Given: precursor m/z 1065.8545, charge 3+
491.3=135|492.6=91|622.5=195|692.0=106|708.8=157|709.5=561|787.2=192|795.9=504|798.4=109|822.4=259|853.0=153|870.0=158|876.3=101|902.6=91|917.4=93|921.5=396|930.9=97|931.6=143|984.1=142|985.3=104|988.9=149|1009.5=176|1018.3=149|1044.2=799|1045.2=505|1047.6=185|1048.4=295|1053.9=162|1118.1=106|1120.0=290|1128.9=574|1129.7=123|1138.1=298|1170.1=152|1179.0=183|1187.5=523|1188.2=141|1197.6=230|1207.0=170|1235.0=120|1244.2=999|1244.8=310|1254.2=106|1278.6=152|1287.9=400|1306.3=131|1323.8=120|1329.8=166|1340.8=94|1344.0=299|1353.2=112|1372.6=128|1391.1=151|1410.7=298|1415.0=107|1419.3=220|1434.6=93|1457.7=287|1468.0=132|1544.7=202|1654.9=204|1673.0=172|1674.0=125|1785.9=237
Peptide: (+26.02)-QLYEEEIRELQSQISDTSVVLSMDNSR
P(correct): 75%
Marked peaks: 491.3 -> y_4, 709.5 -> y_6, 822.4 -> y_7, 870.0 -> y_16++, 921.5 -> y_8, 931.6 -> b_7, 1128.9 -> b_19-H2O++, 1138.1 -> b_19++, 1187.5 -> b_20++, 1244.2 -> b_21++, 1254.2 -> y_22++, 1278.6 -> b_22-H2O++, 1287.9 -> b_22++, 1323.8 -> y_12, 1329.8 -> b_10, 1353.2 -> b_23++, 1410.7 -> y_13 or b_24++, 1457.7 -> b_11, 1468.0 -> b_25++, 1544.7 -> b_12, 1785.9 -> b_14

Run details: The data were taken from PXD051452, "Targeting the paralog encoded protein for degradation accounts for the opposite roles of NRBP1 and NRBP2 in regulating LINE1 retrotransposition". Source organism: Homo sapiens. Experimental condition: strain: MCF-7; material: cells; extract: immunoprecipitate, in-gel trypsin digest. Enzyme: trypsin. Expect fragment mass errors of up to 0.5 m/z.